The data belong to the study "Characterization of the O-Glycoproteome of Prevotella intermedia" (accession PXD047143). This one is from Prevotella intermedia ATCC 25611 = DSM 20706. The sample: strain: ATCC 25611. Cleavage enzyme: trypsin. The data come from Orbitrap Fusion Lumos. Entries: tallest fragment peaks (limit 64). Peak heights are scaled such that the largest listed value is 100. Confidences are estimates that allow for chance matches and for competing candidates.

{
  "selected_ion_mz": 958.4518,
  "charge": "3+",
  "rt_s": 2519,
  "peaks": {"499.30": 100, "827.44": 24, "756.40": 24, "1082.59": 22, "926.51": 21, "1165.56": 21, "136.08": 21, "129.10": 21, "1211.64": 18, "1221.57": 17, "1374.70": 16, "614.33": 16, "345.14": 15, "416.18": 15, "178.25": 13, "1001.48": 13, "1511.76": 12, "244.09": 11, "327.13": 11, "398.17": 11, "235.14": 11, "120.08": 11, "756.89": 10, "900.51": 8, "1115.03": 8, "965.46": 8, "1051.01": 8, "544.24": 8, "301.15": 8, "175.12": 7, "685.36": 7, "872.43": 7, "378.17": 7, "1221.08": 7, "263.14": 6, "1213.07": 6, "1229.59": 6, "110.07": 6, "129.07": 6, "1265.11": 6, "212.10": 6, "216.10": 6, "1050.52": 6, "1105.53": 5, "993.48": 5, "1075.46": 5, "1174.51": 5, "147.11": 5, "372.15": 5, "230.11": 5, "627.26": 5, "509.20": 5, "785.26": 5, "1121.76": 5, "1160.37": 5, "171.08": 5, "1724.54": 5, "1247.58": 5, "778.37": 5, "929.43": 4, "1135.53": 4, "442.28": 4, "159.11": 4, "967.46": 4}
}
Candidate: AGDTAQTEVAADTMHYEGVVAAADGPGIR, probability 0.99
Modified residues: none; Elemental formula: C120H189N35O45S; Precursor error: +1.3 ppm; Intensity explained: 71%; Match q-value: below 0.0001; Order not shown by the fragments: A1-G2, V9-A10, A11-D12, T13-M14, G18-V19, P26-I28
Fragment assignments: 499.30 -> y(5), 827.44 -> y(9), 756.40 -> y(8), 1082.59 -> y(12), 926.51 -> y(10), 1165.56 -> y(23)^2, 136.08 -> immonium Y, 1211.64 -> y(13), 1221.57 -> y(24)-17^2 iso1, 1374.70 -> y(14), 614.33 -> y(6), 345.14 -> b(4), 416.18 -> b(5), 1511.76 -> y(15), 244.09 -> b(3), 327.13 -> b(4)-18, 398.17 -> b(5)-18, 1115.03 -> y(22)^2, 965.46 -> y(19)^2, 1051.01 -> y(21)^2 iso1, 544.24 -> b(6), 301.15 -> int. TAQ, 175.12 -> y(1), 685.36 -> y(7), 872.43 -> y(17)^2, 1221.08 -> y(24)-17^2, 1229.59 -> y(24)^2, 110.07 -> immonium H, 129.07 -> b(2), 1265.11 -> y(25)^2, 212.10 -> int. GPG, 216.10 -> a(3), 1050.52 -> y(21)^2, 230.11 -> int. QT, 442.28 -> y(4)